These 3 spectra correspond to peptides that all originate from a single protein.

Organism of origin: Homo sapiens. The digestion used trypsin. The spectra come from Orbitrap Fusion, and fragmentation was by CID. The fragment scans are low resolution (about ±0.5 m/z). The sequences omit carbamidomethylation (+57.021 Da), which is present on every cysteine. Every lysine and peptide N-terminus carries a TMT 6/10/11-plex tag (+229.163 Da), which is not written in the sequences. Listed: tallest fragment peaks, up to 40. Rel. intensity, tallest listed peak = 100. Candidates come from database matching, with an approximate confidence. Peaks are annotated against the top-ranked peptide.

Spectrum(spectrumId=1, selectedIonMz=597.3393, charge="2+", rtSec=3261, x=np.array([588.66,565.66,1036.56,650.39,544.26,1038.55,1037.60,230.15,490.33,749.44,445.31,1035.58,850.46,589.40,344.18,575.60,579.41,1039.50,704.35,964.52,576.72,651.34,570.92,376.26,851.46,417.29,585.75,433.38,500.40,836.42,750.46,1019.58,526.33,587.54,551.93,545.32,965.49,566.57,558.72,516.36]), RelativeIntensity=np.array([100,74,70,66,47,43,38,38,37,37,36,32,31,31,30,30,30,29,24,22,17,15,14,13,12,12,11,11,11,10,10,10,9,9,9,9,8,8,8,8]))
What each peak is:
* 376.26 = y1 +K
* 433.38 = y2 +G
* 490.33 = y3 +G
* 650.39 = y4 +C
* 749.44 = y5 +V
* 850.46 = y6 +T
* 344.18 = b1 +N
* 445.31 = b2 +T
* 544.26 = b3 +V
* 704.35 = b4 +C
* 526.33 = b3-H2O
* 417.29 = a2
* 516.36 = a3
* 588.66 = precursor-H2O(2+)
* 545.32 = b3 M+1
* 651.34 = y4 M+1
* 750.46 = y5 M+1
* 851.46 = y6 M+1
Call: NTVCGGK, near certain

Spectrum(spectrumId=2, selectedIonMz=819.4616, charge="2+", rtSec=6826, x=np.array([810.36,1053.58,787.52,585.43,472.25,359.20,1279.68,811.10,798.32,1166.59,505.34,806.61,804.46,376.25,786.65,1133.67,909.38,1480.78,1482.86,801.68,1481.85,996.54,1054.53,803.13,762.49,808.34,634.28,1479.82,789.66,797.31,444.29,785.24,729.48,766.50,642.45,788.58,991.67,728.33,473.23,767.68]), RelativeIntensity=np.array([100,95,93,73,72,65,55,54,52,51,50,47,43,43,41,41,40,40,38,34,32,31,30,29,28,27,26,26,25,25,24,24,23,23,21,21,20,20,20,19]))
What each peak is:
* 376.25 = y1 +K
* 505.34 = y2 +E
* 634.28 = y3 +E
* 762.49 = y4 +Q
* 909.38 = y5 +F
* 996.54 = y6 +S
* 1053.58 = y7 +G
* 1166.59 = y8 +I
* 1279.68 = y9 +L
* 359.20 = b1 +E
* 472.25 = b2 +L
* 585.43 = b3 +I
* 642.45 = b4 +G
* 729.48 = b5 +S
* 1133.67 = b8 +FQE
* 444.29 = a2
* 810.36 = precursor-H2O(2+)
* 473.23 = b2 M+1
* 1054.53 = y7 M+1
Call: ELIGSFQEEK, near certain

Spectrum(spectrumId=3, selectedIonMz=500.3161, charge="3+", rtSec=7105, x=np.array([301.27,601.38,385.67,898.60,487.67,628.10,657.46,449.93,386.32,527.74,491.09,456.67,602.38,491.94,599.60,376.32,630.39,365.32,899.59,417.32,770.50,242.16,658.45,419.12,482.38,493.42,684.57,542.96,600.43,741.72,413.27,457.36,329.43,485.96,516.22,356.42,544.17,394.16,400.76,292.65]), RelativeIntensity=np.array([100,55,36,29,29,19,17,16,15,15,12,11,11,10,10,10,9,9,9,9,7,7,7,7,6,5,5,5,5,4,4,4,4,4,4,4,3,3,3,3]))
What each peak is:
* 376.32 = y1 +K
* 601.38 = y3 +PQ
* 301.27 = y3(2+)
* 365.32 = y4(2+) +Q
* 457.36 = b2 +LN
* 657.46 = b4 +SL
* 329.43 = b4(2+)
* 770.50 = b5 +L
* 385.67 = b5(2+)
* 898.60 = b6 +Q
* 449.93 = b6(2+)
* 602.38 = y3 M+1
* 658.45 = b4 M+1
* 899.59 = b6 M+1
Call: LNSLLQPQK, near certain

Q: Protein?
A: Autophagy-related protein 2 homolog B (ATG2B, Q96BY7).